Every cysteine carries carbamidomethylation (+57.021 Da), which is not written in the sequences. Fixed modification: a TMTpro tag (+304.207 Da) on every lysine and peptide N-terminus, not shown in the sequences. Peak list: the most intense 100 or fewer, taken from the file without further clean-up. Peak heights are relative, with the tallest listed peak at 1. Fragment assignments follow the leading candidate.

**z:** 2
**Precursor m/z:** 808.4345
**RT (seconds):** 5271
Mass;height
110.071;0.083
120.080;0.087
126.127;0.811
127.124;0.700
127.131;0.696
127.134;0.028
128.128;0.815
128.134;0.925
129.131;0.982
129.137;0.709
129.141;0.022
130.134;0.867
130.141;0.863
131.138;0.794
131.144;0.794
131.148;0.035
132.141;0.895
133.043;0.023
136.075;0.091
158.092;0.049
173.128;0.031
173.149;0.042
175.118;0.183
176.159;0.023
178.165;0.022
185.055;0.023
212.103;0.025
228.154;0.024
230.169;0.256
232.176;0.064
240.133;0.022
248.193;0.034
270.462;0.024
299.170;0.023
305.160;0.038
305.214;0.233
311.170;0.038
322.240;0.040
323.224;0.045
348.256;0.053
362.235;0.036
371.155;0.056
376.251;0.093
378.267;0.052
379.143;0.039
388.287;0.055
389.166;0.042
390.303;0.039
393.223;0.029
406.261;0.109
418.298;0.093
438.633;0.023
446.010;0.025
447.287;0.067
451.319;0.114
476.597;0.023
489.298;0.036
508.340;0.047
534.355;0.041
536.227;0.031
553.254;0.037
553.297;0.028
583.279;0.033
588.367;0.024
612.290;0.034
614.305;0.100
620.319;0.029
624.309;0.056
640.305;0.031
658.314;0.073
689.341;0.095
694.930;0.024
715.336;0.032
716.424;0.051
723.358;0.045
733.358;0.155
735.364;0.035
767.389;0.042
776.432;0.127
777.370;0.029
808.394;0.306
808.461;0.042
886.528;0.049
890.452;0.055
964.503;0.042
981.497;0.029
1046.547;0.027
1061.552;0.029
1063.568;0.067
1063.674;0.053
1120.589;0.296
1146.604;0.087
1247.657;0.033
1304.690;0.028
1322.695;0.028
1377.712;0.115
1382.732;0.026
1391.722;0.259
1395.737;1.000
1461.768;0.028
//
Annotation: 129.131 tag reporter | 128.134 tag reporter | 132.141 tag reporter | 130.134 tag reporter | 130.141 tag reporter | 128.128 tag reporter | 126.127 tag reporter | 131.138 tag reporter | 131.144 tag reporter | 129.137 tag reporter | 127.124 tag reporter | 127.131 tag reporter | 305.214 whole tag | 175.118 y1 | 776.432 parent-CH4SO^2 | 406.261 b1 | 120.080 F immonium | 1146.604 y10-CH4SO | 1063.568 y9 | 378.267 a1 | 716.424 b4-CH4SO | 158.092 y1-NH3 | 886.528 b6-CH4SO | 723.358 y6 | 964.503 y8 | 305.160 y2-NH3 | 553.254 y4 | 489.298 b2-CH4SO | 131.148 tag reporter | 536.227 y4-NH3 | 393.223 y3 | 127.134 tag reporter | 553.297 b2 | 1046.547 y9-NH3 | 588.367 b3-CH4SO | 133.043 C(cam) immonium | 129.141 tag reporter
Interpretation: TM[Oxidation]VQLGICAFR
Estimated confidence: probable
Molecular formula: C64[13C]7H119N17[15N]2O19S2 | Theoretical neutral mass: 1614.8547 Da | Explained intensity: 70% | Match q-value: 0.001 | Organism: Mus musculus

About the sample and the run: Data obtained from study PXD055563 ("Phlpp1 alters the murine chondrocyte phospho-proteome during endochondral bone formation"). Taxon: Mus musculus. Sample conditions: material: chondrocytes; extract: total protein (unenriched); fraction: 11. Digestion: trypsin. Spectra from Orbitrap Fusion Lumos.